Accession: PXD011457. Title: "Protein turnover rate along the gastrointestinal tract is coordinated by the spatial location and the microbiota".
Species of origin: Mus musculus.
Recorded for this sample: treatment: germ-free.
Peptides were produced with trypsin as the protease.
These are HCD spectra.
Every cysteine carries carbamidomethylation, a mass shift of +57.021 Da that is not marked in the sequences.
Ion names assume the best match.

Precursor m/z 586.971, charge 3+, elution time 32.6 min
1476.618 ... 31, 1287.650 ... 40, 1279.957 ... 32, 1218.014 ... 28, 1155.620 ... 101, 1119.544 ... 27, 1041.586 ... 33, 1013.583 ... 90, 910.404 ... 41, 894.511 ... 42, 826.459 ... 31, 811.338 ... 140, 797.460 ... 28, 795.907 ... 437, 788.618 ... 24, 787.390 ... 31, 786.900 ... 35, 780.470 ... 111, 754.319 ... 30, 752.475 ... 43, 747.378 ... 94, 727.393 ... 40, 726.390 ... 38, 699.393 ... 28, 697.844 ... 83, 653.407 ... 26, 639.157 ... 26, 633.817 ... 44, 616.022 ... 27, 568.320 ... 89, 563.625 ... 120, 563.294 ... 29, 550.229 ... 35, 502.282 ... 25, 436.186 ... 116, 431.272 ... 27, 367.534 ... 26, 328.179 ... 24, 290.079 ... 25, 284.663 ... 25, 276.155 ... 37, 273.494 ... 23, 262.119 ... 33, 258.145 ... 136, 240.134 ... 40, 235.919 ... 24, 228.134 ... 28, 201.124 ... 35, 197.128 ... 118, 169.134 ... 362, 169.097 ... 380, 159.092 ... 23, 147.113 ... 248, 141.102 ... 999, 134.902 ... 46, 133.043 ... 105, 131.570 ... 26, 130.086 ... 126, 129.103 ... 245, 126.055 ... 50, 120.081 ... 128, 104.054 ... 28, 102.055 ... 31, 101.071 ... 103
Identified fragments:
y1 +K	147.11
y2 +E	276.16
y3 +C	436.19
y4 +N	550.23
y6 +GF	754.32
y7 +G	811.34
y8 +V	910.40
y11^2+ +SRI	633.82
y12^2+ +Q	697.84
y13^2+ +V	747.38
y14^2+ +P	795.91
y15^3+ +P	563.29
b2 +AP	169.10
y1-H2O	129.10
y1-NH3	130.09
y2-H2O	258.15
y14-H2O^2+	786.90
y14-NH3^2+	787.39
a2	141.10
int(PV-CO)	169.13
int(PV)	197.13
int(VQ)	228.13
int(FN)	262.12
int(CE)	290.08
int(PVQSR)	568.32
immonium Q	101.07
immonium E	102.06
immonium F	120.08
immonium C(cam)	133.04
ID: APPVQSRIVGGFNCEK (near certain, 99%)
Mods: only the fixed ones
Bond coverage: 12 of 15
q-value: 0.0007
Specificity: one end was not made by the enzyme